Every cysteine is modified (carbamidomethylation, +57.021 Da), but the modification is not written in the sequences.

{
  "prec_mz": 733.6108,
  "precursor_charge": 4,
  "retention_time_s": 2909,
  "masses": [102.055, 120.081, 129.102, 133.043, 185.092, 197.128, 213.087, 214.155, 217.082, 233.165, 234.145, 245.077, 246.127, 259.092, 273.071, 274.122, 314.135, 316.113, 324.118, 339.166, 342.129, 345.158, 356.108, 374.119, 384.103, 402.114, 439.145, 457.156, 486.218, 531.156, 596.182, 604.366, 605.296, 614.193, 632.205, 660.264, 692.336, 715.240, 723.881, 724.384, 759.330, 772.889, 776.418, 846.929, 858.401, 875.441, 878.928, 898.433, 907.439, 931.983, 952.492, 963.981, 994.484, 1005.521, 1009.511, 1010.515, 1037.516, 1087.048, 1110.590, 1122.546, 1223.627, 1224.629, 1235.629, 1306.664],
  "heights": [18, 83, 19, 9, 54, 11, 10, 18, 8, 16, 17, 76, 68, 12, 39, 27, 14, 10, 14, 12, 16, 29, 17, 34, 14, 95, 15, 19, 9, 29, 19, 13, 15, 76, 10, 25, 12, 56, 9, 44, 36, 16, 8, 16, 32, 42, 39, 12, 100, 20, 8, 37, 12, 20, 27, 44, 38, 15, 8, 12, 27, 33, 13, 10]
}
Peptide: CLAAEDVVFIGPDTHAIQAM[+15.9949]GDKIESK, 0.99
Elemental formula: C126H203N33O43S2; Calculated monoisotopic mass: 2930.4154 Da; Intensity explained: 48%; Organism: Homo sapiens
Peak annotations: 102.055 [imm(E)], 120.081 [imm(F)], 129.102 [y1-H2O], 133.043 [a1], 234.145 [y2], 246.127 [a2], 274.122 [b2], 314.135 [internal-PDT], 316.113 [internal-AED], 345.158 [b3], 604.366 [y5], 605.296 [y17+++], 660.264 [b6], 759.330 [b7], 772.889 [y14++], 776.418 [y7], 846.929 [y16-CH4SO++], 858.401 [b8], 875.441 [y17-CH4SO++], 878.928 [y16++], 898.433 [y17-H2O++], 907.439 [y17++], 931.983 [y18-CH4SO++], 963.981 [y18++], 994.484 [y9], 1005.521 [y19-CH4SO++], 1037.516 [y19++], 1087.048 [y20++], 1122.546 [y10], 1235.629 [y11], 1306.664 [y12]

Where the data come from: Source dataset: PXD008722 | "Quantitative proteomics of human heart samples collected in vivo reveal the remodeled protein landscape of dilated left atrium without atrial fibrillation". The biological source of the sample is Homo sapiens. Digest: trypsin. The instrument in this experiment was Q Exactive; ions were fragmented by HCD.